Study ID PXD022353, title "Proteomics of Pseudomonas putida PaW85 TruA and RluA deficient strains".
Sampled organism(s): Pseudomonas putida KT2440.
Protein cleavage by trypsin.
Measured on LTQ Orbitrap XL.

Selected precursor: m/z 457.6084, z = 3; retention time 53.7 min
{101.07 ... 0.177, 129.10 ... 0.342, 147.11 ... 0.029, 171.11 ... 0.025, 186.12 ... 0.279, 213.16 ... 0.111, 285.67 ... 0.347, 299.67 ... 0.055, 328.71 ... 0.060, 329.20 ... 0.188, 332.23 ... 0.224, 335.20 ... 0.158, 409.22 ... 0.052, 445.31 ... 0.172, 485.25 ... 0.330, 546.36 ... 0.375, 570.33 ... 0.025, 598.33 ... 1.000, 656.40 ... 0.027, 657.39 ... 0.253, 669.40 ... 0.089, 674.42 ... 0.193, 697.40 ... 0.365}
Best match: AGRAELVQTIGKK
Probability: 99%
PTMs: none | Theoretical neutral mass: 1369.8041 Da | Precursor error: -0.6 ppm | Explained intensity: 88% | Bond coverage: 7 of 12 | Protein: RNA binding protein (PP_4720, Q88DU9) | Location: 69-81 | Order not shown by the fragments: A1-E5, G11-K12
Ion assignments:
101.07,a2
129.10,y1-H2O
147.11,y1
171.11,internal IG
186.12,internal GK
213.16,internal LV
299.67,b6++
328.71,y6-H2O++
329.20,y6-NH3++
332.23,y3
445.31,y4
485.25,b5
546.36,y5
570.33,a6
598.33,b6
657.39,y6-NH3
669.40,a7
674.42,y6
697.40,b7